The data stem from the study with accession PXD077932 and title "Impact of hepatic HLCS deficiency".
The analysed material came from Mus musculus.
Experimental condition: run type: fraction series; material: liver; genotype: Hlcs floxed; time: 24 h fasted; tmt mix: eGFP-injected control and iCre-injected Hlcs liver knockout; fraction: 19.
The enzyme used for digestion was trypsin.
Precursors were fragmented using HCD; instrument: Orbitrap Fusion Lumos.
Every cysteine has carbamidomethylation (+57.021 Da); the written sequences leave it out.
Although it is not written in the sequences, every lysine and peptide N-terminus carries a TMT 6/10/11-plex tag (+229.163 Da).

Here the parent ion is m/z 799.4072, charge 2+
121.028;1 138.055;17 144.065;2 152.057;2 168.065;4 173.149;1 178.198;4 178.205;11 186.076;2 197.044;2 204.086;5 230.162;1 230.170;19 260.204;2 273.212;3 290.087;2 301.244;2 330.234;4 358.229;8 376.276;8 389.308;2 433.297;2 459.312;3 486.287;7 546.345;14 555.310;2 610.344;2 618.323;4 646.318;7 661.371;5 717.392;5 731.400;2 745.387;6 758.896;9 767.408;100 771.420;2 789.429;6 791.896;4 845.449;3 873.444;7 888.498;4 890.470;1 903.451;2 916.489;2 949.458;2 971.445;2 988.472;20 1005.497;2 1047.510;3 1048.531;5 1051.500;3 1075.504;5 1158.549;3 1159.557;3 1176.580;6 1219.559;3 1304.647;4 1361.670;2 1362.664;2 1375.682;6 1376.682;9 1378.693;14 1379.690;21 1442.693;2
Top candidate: QQCVQDSM[Oxidation]K (0.99)
Mods: oxidation on M8; Chemical formula: C59[13C]8H114N16[15N]2O22S2; Calculated monoisotopic mass: 1596.8006 Da; Precursor error: -0.4 ppm; Matched intensity: 62%; Cleavages seen: 8 of 8; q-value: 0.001; Source protein: E3 ubiquitin/ISG15 ligase TRIM25 (Trim25, Q61510); Species: Mus musculus
What each peak is: 767.408 prec-CH4SO(2+) | 988.472 b6 | 230.170 cleaved tag | 546.345 y3-CH4SO | 358.229 b1 | 376.276 y1 | 646.318 b3 | 873.444 b5 | 486.287 b2 | 1176.580 y8-CH4SO | 789.429 y5-CH4SO | 745.387 b4 | 661.371 y4-CH4SO | 717.392 a4 | 1075.504 b7 | 1048.531 y7-CH4SO | 330.234 a1 | 618.323 a3 | 888.498 y6-CH4SO | 1159.557 b8-CH4SO iso1 | 459.312 y2-CH4SO | 1047.510 a7 | 845.449 a5 | 1158.549 b8-CH4SO | 971.445 b6-NH3 | 610.344 y3